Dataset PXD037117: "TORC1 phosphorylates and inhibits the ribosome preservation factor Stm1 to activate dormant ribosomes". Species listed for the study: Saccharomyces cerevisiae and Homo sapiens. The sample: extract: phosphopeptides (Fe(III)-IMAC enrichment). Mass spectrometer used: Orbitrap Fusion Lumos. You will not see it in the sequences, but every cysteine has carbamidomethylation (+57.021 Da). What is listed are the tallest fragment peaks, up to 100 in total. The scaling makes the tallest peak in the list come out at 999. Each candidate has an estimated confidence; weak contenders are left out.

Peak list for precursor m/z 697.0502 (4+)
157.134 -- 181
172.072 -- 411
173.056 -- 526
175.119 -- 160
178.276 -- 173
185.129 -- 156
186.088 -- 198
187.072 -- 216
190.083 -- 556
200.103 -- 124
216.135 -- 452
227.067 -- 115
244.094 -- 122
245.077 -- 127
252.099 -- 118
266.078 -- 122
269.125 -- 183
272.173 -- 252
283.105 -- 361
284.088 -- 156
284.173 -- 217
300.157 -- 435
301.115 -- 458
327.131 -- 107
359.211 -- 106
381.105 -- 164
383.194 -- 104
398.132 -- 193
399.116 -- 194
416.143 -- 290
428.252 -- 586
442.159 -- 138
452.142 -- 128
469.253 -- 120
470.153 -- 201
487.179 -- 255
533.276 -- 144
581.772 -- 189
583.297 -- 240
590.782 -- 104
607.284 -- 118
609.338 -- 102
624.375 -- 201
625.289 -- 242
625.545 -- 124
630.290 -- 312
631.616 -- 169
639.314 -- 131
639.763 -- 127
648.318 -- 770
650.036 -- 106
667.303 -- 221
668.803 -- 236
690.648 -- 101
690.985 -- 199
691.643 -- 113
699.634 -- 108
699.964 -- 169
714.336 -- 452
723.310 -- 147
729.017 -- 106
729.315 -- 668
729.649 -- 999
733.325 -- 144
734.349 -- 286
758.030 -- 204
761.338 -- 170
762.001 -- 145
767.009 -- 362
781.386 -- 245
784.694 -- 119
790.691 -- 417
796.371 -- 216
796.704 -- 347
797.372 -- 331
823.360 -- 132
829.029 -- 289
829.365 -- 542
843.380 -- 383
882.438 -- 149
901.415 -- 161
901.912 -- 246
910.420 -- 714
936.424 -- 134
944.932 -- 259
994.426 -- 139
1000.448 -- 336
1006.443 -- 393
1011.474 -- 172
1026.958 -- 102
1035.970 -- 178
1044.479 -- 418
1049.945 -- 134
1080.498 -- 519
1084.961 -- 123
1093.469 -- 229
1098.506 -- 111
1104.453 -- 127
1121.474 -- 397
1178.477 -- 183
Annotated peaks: 157.134 = internal-AI-CO, 173.056 = b2, 185.129 = internal-AI, 186.088 = internal-GQ, 187.072 = internal-DA, 200.103 = internal-AQ, 216.135 = internal-SK, 244.094 = internal-QD, 283.105 = b3-H2O, 284.088 = b3-NH3, 284.173 = y2, 300.157 = internal-DAI, 301.115 = b3, 398.132 = b4-H2O, 399.116 = b4-NH3, 416.143 = b4, 469.253 = y4, 470.153 = b5-NH3, 487.179 = b5, 583.297 = y5, 607.284 = y15+++, 625.289 = y10++, 668.803 = y11++, 714.336 = y6, 729.315 = y18+++, 729.649 = y18+++ 13C, 733.325 = y12++, 767.009 = y19+++, 790.691 = y20+++, 797.372 = y13++, 829.029 = y21+++, 829.365 = y21+++ 13C, 843.380 = y7, 901.415 = y15-H2O++, 901.912 = y15-NH3++, 910.420 = y15++, 944.932 = y16-H3PO4++, 1006.443 = y8, 1044.479 = y18-H3PO4++, 1084.961 = y18-NH3++, 1093.469 = y18++, 1104.453 = y9-NH3, 1121.474 = y9
Putative peptide: DGQDAIAQS[Phospho]PEKESKDYEMNANHK, 99%
Modified residues: phosphorylation on S9 | Chemical formula: C111H174N33O47PS | Monoisotopic mass: 2784.1698 Da | Precursor mass error: +0.7 ppm | Intensity explained: 54% | Observed mass: 2784.172 Da | Order not fixed by the main ion series: D1-G2, A7-S9, P10-E11, A21-N22, H23-K24